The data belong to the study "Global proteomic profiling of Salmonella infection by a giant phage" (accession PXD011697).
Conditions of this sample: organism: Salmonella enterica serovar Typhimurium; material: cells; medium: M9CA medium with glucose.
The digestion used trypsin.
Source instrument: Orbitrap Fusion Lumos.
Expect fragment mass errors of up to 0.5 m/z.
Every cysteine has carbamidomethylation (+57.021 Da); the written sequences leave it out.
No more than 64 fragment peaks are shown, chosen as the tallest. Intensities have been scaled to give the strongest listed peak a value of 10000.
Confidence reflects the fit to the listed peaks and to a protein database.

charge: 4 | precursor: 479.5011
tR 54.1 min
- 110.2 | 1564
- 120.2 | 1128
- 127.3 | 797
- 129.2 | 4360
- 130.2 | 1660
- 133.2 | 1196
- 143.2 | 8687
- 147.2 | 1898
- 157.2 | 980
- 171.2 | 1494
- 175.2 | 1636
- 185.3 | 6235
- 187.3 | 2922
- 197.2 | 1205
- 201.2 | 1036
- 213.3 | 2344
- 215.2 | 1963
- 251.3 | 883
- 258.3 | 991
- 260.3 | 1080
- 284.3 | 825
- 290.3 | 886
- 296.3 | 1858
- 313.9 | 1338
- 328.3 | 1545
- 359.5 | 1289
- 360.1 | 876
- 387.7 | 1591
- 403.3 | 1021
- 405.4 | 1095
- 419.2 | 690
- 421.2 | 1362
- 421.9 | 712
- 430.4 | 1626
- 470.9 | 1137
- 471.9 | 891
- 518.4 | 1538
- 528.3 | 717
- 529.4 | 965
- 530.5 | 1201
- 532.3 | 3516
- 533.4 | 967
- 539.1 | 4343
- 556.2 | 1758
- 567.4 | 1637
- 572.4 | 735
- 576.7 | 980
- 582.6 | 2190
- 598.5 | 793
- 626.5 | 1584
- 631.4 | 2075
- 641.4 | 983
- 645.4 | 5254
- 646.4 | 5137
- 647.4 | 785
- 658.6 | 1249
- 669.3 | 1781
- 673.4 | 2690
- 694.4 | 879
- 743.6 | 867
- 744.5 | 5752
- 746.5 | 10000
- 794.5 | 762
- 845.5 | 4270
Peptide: GLCEEHLPGQNIHAVLK, almost certain
Mods: only the fixed ones
Formula: C83H135N25O25S
Error: -1.5 ppm
Matched intensity: 25%
Bonds covered: 8 of 16
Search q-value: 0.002
Precursor neutral mass: 1913.975 Da
Order not fixed by the main ion series: G1-L2, C3-L7, P8-Q10, N11-I12
Peak assignments: immonium H = 110.2; y1-H2O = 129.2; a2 = 143.2; y1 = 147.2; b2 = 171.2; y2 = 260.3; y3 = 359.5; y4 = 430.4; y10²⁺ = 539.1; y5 = 567.4; y15³⁺ = 582.6; b13²⁺ = 743.6; y7 = 794.5